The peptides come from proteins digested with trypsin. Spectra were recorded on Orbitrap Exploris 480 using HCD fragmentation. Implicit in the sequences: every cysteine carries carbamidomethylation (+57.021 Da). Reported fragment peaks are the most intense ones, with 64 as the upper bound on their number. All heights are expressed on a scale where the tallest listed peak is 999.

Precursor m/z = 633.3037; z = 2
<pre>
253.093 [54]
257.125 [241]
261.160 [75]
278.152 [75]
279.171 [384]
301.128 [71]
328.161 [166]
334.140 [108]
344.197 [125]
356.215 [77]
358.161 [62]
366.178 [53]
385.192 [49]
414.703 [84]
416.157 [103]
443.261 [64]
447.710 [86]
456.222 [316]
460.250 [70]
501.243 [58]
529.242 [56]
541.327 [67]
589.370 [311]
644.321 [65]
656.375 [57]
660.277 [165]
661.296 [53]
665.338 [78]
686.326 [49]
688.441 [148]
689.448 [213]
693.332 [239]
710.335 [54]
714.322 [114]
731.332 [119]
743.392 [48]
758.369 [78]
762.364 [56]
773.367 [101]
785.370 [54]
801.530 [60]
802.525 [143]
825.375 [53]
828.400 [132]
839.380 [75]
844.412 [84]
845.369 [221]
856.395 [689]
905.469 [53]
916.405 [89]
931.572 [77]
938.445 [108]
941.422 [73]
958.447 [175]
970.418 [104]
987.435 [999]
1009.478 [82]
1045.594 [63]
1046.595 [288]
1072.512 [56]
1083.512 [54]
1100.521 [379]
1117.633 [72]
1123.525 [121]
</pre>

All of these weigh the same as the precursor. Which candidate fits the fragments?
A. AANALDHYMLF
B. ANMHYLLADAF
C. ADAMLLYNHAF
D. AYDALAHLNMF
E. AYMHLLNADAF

Option A.

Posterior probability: 0.99
Annotation:
| m/z | ion |
|---|---|
| 253.093 | internal DH |
| 257.125 | b3 |
| 261.160 | y2-H2O |
| 279.171 | y2 |
| 301.128 | internal HY |
| 328.161 | b4 |
| 366.178 | internal LDH |
| 416.157 | internal DHY |
| 529.242 | internal LDHY |
| 665.338 | a7 |
| 693.332 | b7 |
| 710.335 | y5 |
| 828.400 | a8 |
| 856.395 | b8 |
| 938.445 | y7 |
| 970.418 | b9-NH3 |
| 987.435 | b9 |
| 1009.478 | y8 |
| 1100.521 | b10 |
| 1123.525 | y9 |